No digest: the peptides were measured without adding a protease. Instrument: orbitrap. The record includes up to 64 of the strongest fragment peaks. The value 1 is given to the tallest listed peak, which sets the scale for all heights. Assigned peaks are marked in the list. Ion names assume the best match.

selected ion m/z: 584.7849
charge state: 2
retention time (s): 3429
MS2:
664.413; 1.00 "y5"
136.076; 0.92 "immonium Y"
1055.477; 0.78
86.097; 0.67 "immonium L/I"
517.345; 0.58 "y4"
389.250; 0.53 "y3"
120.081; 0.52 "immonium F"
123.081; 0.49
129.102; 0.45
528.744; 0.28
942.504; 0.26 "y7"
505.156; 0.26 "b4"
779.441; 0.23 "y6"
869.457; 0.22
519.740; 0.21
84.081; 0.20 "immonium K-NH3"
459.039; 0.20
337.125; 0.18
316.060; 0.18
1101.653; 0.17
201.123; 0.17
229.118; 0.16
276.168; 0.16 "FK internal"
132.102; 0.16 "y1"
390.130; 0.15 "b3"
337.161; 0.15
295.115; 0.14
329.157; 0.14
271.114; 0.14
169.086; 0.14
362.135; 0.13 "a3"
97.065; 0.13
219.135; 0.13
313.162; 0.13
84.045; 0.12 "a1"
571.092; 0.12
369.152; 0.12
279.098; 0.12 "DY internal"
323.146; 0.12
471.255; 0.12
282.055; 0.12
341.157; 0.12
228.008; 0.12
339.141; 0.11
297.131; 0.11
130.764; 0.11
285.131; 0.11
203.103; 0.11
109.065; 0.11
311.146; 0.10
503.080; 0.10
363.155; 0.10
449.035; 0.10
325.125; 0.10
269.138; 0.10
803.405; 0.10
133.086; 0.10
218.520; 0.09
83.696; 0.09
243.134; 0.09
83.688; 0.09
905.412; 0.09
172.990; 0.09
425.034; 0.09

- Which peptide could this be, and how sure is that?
  [Gln->pyro-Glu]-QDYDFKTRI
Match probability: 99%

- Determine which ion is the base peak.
  Ion y5 is the peak at m/z 664.413: the last 5 residues (FKTRI), charge 1+.

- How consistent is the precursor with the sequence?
  m/z calculated: 584.7853. Resulting error: -0.7 ppm.